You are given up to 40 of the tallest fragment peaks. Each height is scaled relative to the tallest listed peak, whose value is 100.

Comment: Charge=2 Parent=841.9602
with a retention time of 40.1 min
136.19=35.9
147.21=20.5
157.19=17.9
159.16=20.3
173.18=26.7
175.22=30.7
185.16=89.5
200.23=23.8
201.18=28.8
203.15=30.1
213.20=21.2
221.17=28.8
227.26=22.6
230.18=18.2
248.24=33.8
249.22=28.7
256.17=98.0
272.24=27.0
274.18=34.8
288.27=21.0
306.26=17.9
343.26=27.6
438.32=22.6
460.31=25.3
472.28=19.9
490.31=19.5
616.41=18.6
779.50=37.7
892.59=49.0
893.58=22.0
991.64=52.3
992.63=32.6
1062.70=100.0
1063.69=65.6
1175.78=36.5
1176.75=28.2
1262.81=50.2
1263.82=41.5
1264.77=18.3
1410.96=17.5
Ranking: {"TTAFSIAVLYRPDTK": "99%"}
Mass error: +1.1 ppm
Cleavages seen: 12 of 14
From protein: Hexamerin 70c (Hex70c, A0A8U1C2Y4)
Organism: Apis mellifera
Labelled peaks: 136.19 (Imm-Y) | 147.21 (y1) | 175.22 (a2) | 185.16 (b2-H2O) | 203.15 (b2) | 230.18 (y2-H2O) | 248.24 (y2) | 256.17 (b3-H2O) | 274.18 (b3) | 460.31 (y4) | 490.31 (b5-H2O) | 616.41 (y5) | 779.50 (y6) | 892.59 (y7) | 893.58 (y7 isotope) | 991.64 (y8) | 992.63 (y8 isotope) | 1062.70 (y9) | 1063.69 (y9 isotope) | 1175.78 (y10) | 1176.75 (y10 isotope) | 1262.81 (y11) | 1263.82 (y11 isotope)

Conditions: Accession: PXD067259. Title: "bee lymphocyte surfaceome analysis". Organism(s): Apis mellifera. Digested with trypsin. Fragmentation by HCD; spectra measured on Orbitrap Exploris 240. The fragment scans are low resolution (about ±0.5 m/z).